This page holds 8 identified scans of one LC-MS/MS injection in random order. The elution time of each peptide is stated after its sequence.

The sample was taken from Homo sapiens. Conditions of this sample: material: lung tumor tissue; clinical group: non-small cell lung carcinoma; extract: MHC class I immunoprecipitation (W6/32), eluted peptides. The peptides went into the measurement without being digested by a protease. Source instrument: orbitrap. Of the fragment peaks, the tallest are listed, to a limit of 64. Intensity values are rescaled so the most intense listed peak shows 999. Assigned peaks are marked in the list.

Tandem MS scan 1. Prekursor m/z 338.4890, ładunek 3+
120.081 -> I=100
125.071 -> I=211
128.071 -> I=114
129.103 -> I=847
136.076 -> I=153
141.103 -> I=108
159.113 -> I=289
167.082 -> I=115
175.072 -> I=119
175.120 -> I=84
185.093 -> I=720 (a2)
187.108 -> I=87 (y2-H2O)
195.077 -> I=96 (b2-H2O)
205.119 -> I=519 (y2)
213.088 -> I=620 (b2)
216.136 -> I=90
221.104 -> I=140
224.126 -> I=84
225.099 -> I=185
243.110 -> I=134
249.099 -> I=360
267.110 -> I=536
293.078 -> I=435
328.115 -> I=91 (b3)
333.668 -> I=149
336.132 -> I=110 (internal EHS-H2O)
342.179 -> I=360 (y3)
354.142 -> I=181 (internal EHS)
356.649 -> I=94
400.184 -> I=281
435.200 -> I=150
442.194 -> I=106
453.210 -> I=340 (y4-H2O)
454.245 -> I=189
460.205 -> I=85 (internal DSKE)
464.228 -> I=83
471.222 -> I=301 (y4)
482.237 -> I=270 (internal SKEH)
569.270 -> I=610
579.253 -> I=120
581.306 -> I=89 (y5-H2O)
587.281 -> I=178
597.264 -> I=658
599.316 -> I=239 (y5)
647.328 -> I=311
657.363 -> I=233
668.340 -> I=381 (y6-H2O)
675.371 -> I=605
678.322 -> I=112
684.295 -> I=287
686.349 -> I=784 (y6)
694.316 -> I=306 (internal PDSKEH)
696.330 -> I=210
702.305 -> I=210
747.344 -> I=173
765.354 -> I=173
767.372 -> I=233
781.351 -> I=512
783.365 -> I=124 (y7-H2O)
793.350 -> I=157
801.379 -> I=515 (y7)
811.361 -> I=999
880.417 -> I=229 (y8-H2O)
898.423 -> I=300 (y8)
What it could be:
  DPDSKEHSV (high)
tR = 14.9 min

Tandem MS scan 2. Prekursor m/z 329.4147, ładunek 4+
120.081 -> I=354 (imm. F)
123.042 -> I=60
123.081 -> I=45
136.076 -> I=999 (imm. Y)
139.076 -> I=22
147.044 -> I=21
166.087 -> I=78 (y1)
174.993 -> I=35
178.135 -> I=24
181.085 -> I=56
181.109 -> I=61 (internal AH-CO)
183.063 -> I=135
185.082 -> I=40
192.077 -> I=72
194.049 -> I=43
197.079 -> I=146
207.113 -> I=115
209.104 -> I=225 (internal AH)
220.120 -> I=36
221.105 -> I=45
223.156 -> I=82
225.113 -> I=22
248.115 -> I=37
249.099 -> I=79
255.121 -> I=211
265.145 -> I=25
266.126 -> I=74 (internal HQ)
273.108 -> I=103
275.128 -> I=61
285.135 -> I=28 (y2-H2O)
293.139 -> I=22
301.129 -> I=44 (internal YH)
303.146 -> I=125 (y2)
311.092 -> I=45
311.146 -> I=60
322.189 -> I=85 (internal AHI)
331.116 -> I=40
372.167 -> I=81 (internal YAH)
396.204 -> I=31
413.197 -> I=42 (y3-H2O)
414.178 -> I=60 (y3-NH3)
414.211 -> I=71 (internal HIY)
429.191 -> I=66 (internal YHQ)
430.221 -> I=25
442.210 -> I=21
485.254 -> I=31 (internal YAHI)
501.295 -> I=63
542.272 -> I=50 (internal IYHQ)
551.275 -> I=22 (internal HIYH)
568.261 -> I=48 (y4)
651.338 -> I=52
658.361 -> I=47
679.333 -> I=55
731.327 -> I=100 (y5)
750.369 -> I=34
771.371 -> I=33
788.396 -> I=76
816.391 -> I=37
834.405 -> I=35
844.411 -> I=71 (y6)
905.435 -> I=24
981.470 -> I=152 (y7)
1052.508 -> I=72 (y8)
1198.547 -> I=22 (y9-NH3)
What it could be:
  VYAHIYHQHF (high)
tR = 50.5 min

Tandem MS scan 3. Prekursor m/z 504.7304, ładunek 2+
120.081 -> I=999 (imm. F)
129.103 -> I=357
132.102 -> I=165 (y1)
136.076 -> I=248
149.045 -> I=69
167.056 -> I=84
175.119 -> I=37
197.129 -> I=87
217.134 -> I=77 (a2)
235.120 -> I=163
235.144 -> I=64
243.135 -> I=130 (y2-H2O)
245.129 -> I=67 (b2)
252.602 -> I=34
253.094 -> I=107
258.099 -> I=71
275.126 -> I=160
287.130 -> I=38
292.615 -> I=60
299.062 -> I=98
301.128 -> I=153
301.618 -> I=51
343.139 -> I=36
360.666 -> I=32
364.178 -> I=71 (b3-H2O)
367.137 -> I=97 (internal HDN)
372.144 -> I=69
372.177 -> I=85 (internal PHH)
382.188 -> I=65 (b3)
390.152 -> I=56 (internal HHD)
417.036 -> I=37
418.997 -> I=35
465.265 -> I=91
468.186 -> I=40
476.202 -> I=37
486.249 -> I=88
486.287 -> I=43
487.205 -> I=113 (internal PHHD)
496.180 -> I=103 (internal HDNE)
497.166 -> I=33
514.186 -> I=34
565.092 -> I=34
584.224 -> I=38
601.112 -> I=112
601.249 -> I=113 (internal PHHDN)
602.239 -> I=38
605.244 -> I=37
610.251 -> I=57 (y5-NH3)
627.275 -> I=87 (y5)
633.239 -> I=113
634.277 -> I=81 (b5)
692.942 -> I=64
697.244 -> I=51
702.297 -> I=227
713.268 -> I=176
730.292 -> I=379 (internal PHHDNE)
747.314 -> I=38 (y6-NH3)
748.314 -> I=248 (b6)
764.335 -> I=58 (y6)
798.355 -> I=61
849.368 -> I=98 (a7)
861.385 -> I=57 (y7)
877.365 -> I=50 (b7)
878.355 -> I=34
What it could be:
  FPHHDNEL (high)
tR = 39.6 min

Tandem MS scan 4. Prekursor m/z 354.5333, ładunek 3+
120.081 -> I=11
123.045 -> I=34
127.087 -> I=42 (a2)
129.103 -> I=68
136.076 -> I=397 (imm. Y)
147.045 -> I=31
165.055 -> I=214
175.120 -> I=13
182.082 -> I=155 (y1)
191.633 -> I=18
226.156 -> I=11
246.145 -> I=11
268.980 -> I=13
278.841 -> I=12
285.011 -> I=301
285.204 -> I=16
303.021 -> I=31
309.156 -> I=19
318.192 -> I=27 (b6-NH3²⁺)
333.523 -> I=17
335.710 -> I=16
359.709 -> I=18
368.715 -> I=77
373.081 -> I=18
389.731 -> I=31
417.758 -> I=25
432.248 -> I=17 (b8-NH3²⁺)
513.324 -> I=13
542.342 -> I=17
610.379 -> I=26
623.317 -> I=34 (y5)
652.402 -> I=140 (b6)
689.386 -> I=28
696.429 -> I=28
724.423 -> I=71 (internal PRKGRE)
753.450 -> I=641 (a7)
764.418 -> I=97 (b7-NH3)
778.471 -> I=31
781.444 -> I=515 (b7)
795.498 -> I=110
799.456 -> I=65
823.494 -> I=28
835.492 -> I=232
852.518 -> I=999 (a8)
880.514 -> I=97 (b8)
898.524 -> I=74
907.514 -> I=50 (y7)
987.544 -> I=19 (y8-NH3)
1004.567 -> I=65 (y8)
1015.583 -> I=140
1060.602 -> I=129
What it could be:
  GPRKGREVY (high)
tR = 16.9 min

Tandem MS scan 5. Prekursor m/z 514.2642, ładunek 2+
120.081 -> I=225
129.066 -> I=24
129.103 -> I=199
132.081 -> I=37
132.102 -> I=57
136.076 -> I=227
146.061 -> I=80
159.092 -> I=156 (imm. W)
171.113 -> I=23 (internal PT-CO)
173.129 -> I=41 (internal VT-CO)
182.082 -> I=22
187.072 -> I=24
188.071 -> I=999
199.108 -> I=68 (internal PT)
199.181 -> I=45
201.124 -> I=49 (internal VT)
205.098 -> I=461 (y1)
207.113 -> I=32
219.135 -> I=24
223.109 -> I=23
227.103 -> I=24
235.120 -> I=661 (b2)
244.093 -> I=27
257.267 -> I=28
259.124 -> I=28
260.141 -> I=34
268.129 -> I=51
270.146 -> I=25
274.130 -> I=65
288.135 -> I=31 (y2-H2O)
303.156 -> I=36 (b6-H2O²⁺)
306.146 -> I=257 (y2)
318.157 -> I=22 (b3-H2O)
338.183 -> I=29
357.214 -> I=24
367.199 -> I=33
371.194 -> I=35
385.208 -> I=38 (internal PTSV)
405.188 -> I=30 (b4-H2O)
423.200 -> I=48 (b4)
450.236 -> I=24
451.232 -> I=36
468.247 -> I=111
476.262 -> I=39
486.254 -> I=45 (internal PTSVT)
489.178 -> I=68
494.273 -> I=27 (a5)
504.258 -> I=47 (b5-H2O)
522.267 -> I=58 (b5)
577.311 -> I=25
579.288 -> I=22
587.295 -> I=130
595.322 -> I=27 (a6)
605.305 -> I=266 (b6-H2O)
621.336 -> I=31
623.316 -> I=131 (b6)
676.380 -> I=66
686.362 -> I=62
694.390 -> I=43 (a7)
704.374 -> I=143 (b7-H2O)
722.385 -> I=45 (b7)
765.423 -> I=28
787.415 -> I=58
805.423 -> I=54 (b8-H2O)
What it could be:
  HPTSVTVTW (high)
tR = 76.8 min

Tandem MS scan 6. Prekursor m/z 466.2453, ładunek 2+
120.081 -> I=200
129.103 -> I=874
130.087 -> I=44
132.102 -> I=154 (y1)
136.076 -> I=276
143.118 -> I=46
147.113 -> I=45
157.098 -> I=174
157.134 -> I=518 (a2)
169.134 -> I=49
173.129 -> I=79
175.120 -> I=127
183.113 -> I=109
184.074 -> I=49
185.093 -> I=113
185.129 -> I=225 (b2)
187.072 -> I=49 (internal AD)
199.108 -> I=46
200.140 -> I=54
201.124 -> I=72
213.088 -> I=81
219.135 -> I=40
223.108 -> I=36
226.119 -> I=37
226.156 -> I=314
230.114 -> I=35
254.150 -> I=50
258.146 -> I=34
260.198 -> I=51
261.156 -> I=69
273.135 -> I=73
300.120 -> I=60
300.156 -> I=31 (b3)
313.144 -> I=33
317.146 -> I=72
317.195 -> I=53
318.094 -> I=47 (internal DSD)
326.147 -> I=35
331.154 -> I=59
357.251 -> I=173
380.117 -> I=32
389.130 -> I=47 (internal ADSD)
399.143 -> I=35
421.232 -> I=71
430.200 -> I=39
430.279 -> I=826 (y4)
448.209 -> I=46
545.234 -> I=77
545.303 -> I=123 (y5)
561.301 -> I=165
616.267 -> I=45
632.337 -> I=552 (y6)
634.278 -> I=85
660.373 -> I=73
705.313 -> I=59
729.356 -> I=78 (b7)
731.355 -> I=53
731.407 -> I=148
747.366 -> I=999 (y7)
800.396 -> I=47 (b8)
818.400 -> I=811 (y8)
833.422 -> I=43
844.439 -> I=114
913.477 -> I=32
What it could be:
  LADSDARAL (high)
tR = 42.1 min

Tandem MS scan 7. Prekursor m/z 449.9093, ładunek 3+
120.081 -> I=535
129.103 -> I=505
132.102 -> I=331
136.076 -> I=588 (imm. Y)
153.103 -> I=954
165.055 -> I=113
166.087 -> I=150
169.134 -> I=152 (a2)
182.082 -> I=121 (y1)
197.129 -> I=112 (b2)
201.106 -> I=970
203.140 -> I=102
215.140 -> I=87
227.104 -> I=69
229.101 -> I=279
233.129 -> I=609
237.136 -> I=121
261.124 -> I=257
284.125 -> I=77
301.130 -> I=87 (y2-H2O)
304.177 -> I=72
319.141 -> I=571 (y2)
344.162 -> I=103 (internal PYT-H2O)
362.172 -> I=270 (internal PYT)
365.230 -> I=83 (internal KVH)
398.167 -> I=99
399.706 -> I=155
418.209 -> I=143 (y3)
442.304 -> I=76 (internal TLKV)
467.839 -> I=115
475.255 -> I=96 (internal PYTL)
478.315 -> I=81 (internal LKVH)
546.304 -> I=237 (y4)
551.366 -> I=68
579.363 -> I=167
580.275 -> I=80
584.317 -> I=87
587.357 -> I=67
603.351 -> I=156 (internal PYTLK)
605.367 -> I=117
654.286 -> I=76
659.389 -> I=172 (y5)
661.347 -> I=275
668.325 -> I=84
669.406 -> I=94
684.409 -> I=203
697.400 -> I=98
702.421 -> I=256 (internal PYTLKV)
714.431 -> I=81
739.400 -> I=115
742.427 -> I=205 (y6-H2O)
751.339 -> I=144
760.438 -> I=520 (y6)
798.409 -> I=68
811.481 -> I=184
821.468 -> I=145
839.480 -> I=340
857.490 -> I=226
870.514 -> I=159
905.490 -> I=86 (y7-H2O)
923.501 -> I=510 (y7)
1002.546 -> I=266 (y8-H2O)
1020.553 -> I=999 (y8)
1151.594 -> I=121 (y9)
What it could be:
  VPMPYTLKVHY (high)
tR = 86.4 min

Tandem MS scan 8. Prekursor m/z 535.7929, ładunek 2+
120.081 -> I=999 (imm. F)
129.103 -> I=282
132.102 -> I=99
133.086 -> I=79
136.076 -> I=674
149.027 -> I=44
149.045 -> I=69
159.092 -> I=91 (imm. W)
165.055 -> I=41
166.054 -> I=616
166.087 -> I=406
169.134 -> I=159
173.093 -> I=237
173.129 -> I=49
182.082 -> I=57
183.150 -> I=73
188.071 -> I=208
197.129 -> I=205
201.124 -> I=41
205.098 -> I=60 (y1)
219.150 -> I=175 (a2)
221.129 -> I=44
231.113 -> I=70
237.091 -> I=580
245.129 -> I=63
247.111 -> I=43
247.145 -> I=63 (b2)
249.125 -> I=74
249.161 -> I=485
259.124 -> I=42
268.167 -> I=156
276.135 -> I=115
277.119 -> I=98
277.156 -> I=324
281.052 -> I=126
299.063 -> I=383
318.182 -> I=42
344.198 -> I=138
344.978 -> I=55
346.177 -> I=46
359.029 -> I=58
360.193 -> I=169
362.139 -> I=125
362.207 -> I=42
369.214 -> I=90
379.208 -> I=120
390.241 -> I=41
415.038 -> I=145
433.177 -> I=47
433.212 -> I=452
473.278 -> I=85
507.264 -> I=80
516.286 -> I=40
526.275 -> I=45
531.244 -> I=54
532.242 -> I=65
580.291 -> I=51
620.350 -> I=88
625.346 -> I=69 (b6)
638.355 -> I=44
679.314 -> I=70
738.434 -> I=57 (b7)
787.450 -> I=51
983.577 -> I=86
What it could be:
  VFIGHALQW (fairly high)
tR = 108.4 min